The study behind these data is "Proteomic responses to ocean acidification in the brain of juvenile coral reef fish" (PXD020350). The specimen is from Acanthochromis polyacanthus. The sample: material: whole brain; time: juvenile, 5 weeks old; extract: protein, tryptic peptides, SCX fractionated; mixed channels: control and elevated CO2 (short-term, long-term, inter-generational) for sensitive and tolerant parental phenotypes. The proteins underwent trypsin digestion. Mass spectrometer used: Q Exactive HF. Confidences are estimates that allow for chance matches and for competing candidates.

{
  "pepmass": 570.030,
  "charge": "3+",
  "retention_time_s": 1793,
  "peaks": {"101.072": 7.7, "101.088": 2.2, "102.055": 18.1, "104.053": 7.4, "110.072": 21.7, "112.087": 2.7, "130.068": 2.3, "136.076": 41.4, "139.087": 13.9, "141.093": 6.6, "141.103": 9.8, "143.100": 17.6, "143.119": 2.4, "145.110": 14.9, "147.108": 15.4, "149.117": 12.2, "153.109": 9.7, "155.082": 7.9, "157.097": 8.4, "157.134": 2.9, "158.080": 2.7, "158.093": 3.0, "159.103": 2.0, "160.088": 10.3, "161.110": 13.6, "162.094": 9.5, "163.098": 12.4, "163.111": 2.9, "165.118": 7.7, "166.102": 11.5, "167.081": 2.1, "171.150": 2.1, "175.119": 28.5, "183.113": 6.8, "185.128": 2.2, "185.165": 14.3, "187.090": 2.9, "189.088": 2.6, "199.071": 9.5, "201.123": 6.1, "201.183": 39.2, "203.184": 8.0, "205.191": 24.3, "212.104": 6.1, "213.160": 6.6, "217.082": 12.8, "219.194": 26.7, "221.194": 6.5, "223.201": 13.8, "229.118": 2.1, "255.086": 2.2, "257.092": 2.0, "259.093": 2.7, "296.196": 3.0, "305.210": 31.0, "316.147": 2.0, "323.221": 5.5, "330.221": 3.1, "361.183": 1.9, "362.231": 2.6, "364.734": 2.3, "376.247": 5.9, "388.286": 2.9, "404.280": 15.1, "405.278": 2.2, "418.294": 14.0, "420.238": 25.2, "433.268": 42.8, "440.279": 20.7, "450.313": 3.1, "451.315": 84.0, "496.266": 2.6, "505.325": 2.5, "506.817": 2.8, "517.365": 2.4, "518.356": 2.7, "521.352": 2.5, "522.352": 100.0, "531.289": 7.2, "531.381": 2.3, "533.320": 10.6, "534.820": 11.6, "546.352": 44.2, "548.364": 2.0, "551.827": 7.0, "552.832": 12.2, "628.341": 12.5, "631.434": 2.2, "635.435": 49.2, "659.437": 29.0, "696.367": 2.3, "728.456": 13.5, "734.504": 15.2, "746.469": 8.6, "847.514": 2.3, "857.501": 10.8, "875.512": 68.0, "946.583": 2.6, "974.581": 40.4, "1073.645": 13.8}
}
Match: (+304.21)-QLISEVVLAK(+304.21) (99%)
Mods: an iTRAQ 8-plex tag on the N-terminus and an iTRAQ 8-plex tag on K10
Molecular formula: C64[13C]14H138N18[15N]2O21
Monoisotopic mass: 1707.0756 Da
Source protein: Synapsin-1 (A0A3Q1EXW1)
Precursor neutral mass: 1707.068 Da
Stretches of unproven order: none
Fragment annotation:
- 451.315: y1
- 522.352: y2
- 635.435: y3
- 734.504: y4
- 433.268: b1
- 546.352: b2
- 659.437: b3
- 746.469: b4
- 875.512: b5
- 974.581: b6
- 1073.645: b7
- 505.325: y2-17
- 728.456: b4-18
- 857.501: b5-18
- 405.278: a1
- 518.356: a2
- 847.514: a5
- 946.583: a6
- 157.134: internal LA-28
- 183.113: internal IS-18
- 185.128: internal LA
- 185.165: internal VL-28
- 189.088: internal SE-28
- 199.071: internal SE-18
- 201.123: internal IS
- 213.160: internal VL
- 217.082: internal SE
- 229.118: internal EV
- 316.147: internal SEV
- 101.072: imm(Q)
- 102.055: imm(E)
- 305.210: whole tag